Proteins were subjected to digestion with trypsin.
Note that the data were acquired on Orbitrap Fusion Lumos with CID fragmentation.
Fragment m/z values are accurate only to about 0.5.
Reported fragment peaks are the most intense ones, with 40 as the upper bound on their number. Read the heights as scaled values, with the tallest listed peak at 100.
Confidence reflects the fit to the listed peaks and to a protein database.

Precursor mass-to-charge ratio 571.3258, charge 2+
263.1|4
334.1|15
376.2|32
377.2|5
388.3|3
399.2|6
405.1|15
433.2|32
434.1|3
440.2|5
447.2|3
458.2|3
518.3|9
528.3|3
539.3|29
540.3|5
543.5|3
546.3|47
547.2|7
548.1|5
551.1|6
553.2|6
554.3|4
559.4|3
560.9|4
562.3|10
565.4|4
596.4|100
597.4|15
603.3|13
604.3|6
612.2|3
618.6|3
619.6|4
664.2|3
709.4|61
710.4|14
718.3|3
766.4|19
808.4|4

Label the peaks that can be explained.
y1 +K(tmt) at 376.2, y2 +Y at 539.3, y3 +G at 596.4, y4 +I at 709.4, y5 +V at 808.4, y6++ +A at 440.2, b2 +FD at 263.1, b3 +A at 334.1, b4 +V at 433.2, b5 +I at 546.3, b6 +G at 603.3, b7 +Y at 766.4, b5-H2O at 528.3, a5 at 518.3, y5++ or a4 at 405.1, parent-H2O++ at 562.3, y1 isotope at 377.2, b4 isotope at 434.1, y2 isotope at 540.3, b5 isotope at 547.2, y3 isotope at 597.4, b6 isotope at 604.3, y4 isotope at 710.4

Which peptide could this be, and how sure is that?
FDAVIGYK(tmt)
ID confidence: 0.99

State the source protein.
Estradiol 17-beta-dehydrogenase 11 (HSD17B11, Q8NBQ5), residues 289 to 296.

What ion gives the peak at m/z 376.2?
The identity of the m/z 376.2 peak is y1: the last residue (K), charge 1+.

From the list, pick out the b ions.
b2, b3, b4, b5, b6 and b7.

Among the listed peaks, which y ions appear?
y1, y2, y3, y4, y5 and y6.